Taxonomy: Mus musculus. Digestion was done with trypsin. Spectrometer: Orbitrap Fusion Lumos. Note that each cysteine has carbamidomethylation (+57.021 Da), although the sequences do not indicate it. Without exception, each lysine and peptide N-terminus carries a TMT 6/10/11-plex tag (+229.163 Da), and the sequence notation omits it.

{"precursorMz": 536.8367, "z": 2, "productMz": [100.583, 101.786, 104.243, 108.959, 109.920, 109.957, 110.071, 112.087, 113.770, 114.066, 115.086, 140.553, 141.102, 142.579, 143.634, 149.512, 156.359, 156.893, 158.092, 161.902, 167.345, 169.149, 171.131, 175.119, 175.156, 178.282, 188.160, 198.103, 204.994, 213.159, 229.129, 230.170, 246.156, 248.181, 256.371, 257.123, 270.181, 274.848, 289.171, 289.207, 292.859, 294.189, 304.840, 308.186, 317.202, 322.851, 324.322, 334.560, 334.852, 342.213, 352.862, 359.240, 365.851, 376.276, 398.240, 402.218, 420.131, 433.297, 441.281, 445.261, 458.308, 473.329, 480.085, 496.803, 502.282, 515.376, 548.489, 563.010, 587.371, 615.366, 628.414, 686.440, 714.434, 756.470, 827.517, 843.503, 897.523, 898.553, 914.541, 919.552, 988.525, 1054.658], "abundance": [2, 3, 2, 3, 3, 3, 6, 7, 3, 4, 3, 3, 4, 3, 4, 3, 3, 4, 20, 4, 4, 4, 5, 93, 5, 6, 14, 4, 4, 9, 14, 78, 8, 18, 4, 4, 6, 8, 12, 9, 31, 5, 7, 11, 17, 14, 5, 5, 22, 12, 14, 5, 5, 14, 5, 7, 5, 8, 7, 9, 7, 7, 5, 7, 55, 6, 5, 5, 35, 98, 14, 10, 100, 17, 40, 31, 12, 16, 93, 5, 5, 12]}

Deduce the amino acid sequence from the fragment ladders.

The precursor, m/z 536.8367 with charge state 2+, has neutral mass 1071.659 Da.

Start at 19.018 (water plus a proton) and follow the y series from the C-terminus:
y1 175.119: +156.101 = R
y2 246.156: +71.037 = A
y3 359.240: +113.084 = L/I
y4 458.308: +99.068 = V
y6 628.414: +170.106 = a mass that would fit A + V, or G + L/I
y7 756.470: +128.056 = Q
Delta (MH+ - last y): 316.20 = S with the terminal +229.16

b series, reading in from the N-terminus, initial value a proton (1.007):
b1 317.202: +316.195 = S with the terminal +229.16
b2 445.261: +128.059 = Q
b3 502.282: +57.021 = G
b4 615.366: +113.084 = L/I
b5 714.434: +99.068 = V
b6 827.517: +113.083 = L/I
b7 898.553: +71.036 = A
Delta mass, final b ion to full peptide (MH+ minus water): 156.10 = R

The peptide that matches is SQGIVLAR, with a calculated mass of 1071.660 Da. The masses do not tell L from I, so that choice is not read from the ladders.

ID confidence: almost certain
Peaks accounted for:
mz,ion
175.119,y1
246.156,y2
359.240,y3
458.308,y4
628.414,y6
756.470,y7
317.202,b1
445.261,b2
502.282,b3
615.366,b4
714.434,b5
827.517,b6
898.553,b7
158.092,y1-NH3
229.129,y2-NH3
342.213,y3-NH3
441.281,y4-NH3
289.207,a1
587.371,a4
686.440,a5
213.159,int IV
270.181,int GIV
398.240,int QGIV
112.087,R-NH3 immonium
230.170,intact tag